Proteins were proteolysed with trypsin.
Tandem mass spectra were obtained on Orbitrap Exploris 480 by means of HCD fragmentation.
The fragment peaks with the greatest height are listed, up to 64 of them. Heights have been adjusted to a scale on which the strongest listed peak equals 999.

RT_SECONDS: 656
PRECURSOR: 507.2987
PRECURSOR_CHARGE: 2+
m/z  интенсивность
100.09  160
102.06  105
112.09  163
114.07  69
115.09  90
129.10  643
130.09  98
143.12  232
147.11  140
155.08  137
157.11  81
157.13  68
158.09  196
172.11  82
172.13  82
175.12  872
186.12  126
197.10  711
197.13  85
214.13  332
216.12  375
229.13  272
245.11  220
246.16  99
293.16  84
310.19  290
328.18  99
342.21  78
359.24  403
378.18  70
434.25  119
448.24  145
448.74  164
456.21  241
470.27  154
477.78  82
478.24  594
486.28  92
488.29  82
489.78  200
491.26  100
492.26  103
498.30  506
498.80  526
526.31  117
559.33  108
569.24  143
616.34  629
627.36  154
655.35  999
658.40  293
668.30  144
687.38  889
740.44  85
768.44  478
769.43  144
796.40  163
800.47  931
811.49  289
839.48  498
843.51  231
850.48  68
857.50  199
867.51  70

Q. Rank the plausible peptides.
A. GRLAGAEIAR
ID confidence: 0.99

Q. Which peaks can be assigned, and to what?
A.
175.12: y1 +R
246.16: y2 +A
359.24: y3 +I
488.29: y4 +E
559.33: y5 +A
616.34: y6 +G
687.38: y7 +A
800.47: y8 +L
214.13: b2 +GR
526.31: b6
655.35: b7 +E
328.18: b7^2
768.44: b8 +I
839.48: b9 +A
157.11: y1-H2O
158.09: y1-NH3
229.13: y2-NH3
342.21: y3-NH3
470.27: y4-H2O
197.10: b2-NH3
310.19: b3-NH3
627.36: a7
811.49: a9
102.06: imm E
112.09: imm R-NH3

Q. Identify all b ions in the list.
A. b2, b6, b7, b8 and b9.